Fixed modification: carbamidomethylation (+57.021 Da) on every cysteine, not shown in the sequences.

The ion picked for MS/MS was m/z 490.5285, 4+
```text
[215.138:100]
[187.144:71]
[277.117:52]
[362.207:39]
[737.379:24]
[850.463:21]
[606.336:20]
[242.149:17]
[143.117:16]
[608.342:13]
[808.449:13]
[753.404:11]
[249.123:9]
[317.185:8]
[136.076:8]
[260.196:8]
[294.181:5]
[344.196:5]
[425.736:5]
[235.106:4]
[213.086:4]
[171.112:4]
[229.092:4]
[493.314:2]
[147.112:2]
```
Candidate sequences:
1. LQIKVNEQGVIEDAKFK, probability 0.99
Chemical formula: C88H147N23O27
Precursor mass error: +0.6 ppm
Matched intensity: 24%
Bonds covered: 8 of 16
Protein match: Iron-sulfur cluster assembly scaffold protein IscU (iscU, Q88PK7)
Species: Pseudomonas putida
Identified fragments: y1 (147.11) | y2 (294.18) | y4 (493.31) | y5 (608.34) | y6 (737.38) | y7 (850.46) | y7++ (425.74) | y8+++ (317.19) | b2 (242.15) | b7-NH3 (808.45)

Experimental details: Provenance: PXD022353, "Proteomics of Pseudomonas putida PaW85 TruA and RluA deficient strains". The sample comes from Pseudomonas putida KT2440. Sample conditions: strain: PaW85 (KT2440 isogenic); material: whole cells; genotype: truA deletion; medium: M9 glucose + casamino acids; time: mid-log phase. Digested with trypsin. Source instrument: LTQ Orbitrap XL.